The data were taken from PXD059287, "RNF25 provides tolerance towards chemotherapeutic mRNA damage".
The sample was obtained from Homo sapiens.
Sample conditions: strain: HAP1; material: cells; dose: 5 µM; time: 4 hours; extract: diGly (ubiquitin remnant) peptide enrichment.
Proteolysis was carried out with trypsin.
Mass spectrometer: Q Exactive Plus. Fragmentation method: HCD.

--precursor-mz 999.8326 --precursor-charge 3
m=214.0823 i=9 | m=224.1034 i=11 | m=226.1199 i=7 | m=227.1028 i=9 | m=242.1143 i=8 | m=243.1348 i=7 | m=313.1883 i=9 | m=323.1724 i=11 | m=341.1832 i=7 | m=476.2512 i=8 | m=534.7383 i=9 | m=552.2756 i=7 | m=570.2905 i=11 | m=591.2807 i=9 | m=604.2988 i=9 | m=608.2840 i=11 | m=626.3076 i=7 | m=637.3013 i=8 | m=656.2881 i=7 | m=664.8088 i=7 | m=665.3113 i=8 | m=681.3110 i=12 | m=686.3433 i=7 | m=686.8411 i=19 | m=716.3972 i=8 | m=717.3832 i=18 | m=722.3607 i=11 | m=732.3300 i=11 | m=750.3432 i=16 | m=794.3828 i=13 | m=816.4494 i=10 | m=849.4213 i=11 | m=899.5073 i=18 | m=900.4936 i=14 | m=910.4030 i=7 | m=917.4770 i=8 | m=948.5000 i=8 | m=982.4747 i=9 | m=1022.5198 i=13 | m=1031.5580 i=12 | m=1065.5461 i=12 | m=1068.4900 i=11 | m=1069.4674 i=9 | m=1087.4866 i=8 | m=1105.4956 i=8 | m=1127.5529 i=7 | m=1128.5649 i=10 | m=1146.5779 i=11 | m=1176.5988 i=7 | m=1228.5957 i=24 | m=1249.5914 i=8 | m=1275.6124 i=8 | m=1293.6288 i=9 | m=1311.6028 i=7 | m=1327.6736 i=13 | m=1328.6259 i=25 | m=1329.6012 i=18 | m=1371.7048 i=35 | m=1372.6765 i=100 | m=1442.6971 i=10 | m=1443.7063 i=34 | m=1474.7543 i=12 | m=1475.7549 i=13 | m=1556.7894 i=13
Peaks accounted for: {"476.2512": "y4", "604.2988": "y5", "717.3832": "y6", "816.4494": "y7", "1031.5580": "y9", "1146.5779": "y10", "1275.6124": "y11", "1372.6765": "y12", "686.8411": "y12^2+", "1443.7063": "y13", "722.3607": "y13^2+", "1556.7894": "y14", "1327.6736": "y26^2+", "1328.6259": "b16", "1128.5649": "y10-H2O", "910.4030": "b12-H2O", "1068.4900": "b14-H2O", "1069.4674": "b14-NH3", "1311.6028": "b16-NH3", "224.1034": "int(GSP-H2O)", "226.1199": "int(PQ)", "227.1028": "int(PE)", "242.1143": "int(GSP)", "243.1348": "int(LE)", "656.2881": "int(PEDSQV)"}
Assignment: GGAGTGGTGSPQASLEILAPEDSQVLQQ(deam)ATR
Estimated probability: 80%
Not ruled out: GGAGTGGTGSPQASLEILAPEDSQVLQ(deam)QATR, probability 5%
Organism: Homo sapiens